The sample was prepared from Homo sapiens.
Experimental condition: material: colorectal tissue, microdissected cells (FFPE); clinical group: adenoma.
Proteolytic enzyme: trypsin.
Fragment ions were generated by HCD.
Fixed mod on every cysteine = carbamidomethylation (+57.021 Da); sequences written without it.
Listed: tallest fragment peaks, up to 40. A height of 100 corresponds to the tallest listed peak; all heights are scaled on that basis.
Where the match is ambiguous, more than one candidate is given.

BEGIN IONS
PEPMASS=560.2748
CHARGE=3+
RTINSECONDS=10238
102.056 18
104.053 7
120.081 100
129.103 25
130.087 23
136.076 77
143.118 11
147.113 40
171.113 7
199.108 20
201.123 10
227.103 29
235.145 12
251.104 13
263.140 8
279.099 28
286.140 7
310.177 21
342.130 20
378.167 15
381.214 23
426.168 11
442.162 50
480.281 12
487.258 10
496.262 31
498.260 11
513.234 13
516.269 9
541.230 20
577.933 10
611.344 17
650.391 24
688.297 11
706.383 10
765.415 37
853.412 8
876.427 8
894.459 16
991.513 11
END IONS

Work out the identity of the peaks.
y1 +K (147.11); y2 +Y (310.18); y3 +A (381.21); y4 +V (480.28); y6 +GL (650.39); y7 +N[Deamidated] (765.42); y8 +E (894.46); y9 +P (991.51); y9(2+) (496.26); b2 +YD (279.10); b3 +Y (442.16); b4 +V (541.23); b5 +F (688.30); y1-H2O (129.10); y1-NH3 (130.09); y9-H2O(2+) (487.26); a2 (251.10); a4 (513.23); GL-CO internal (143.12); GL internal (171.11); PE-CO internal (199.11); PE internal (227.10); YV-CO internal (235.15); YV internal (263.14); N[Deamidated]GL internal (286.14); PEN[Deamidated] internal (342.13); DYV internal (378.17); Imm-E (102.06); Imm-F (120.08); Imm-Y (136.08)

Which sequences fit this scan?
#1 YDYVFPEN[Deamidated]GLVAYK, confident
Probably co-isolated: IPEGTILTM[Oxidation]DMLTVK, 3+, precursor 559.97. Ions: b5 (498.26); b6 (611.34); y6 (706.38); y7 (853.41)